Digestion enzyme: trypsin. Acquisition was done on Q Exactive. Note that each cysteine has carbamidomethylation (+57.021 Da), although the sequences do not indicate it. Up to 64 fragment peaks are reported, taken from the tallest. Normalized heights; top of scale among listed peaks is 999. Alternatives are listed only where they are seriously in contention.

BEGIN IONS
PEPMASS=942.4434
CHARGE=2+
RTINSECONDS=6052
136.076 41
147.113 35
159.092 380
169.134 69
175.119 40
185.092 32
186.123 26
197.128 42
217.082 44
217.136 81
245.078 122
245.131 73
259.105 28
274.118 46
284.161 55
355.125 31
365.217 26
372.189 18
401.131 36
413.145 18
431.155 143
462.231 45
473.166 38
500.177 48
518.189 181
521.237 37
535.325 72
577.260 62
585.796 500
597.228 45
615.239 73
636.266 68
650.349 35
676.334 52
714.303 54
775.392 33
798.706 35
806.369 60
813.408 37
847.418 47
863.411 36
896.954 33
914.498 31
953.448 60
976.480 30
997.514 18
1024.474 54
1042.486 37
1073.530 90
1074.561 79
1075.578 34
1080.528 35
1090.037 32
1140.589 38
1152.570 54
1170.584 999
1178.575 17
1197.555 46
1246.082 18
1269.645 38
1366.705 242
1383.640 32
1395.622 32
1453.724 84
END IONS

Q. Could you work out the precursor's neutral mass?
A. Mass (neutral) 1882.872 Da, computed as (m/z − 1.00728) × 2.

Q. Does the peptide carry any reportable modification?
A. The answer is no.

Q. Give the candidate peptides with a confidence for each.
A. DEWSPVPPYYDGLFAK 99%

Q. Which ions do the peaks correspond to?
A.
immonium Y	136.076
y1	147.113
immonium W	159.092
internal PV-CO	169.134
internal SP	185.092
internal PV	197.128
a2	217.082
b2	245.078
internal WS	274.118
internal SPV	284.161
y3	365.217
b3-H2O	413.145
b3	431.155
b4-H2O	500.177
b4	518.189
internal PPYY	521.237
y5	535.325
y10++	585.796
b5-H2O	597.228
b5	615.239
internal PPYYD	636.266
y6	650.349
b6	714.303
y7	813.408
y8	976.480
y9	1073.530
y10-H2O	1152.570
y10	1170.584
y11	1269.645
y12	1366.705
y13	1453.724

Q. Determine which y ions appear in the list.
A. y1, y3, y5, y6, y7, y8, y9, y10, y11, y12 and y13.

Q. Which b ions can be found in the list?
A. b2, b3, b4, b5 and b6.

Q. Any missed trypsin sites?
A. None were missed.

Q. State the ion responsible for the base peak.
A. For m/z 1170.584, the assignment is y10: the last 10 residues (PPYYDGLFAK), charge 1+.